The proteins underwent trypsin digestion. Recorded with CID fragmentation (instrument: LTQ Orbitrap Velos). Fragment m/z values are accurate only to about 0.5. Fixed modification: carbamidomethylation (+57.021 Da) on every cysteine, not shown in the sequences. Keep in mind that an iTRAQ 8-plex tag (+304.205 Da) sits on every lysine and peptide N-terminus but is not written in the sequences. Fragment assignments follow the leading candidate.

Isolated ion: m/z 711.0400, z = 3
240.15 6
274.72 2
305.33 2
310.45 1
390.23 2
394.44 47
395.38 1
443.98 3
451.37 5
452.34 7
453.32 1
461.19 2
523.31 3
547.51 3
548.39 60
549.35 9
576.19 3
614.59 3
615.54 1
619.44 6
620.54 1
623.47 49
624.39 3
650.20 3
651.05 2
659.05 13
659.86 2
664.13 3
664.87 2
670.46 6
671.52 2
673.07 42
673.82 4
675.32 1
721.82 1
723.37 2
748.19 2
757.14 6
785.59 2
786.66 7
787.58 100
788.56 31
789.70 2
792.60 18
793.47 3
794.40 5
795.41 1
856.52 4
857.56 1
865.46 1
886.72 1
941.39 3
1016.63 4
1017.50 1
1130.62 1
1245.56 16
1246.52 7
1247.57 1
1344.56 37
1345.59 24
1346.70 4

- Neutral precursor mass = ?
  The value is 2130.098 Da, the product of (m/z − 1.00728) and 3.

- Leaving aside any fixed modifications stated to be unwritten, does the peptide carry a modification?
  The answer is no.

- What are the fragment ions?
  451.37	y1 +K
548.39	y2 +P
274.72	y2++
619.44	y3 +A
787.58	y5 +PA
394.44	y5++
443.98	y6++ +V
452.34	b1 +F
523.31	b2 +A
670.46	b3 +F
785.59	b4 +D
856.52	b5 +A
1016.63	b6 +C
1130.62	b7 +N
1245.56	b8 +D
623.47	b8++
1344.56	b9 +V
673.07	b9++
757.14	b11++ +PA
792.60	b12++ +A
453.32	b1 13C
549.35	y2 13C
620.54	y3 13C
671.52	b3 13C
788.56	y5 13C
857.56	b5 13C
1017.50	b6 13C
1246.52	b8 13C
1345.59	b9 13C

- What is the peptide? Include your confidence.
  * FAFDACNDVPAAPK, 0.99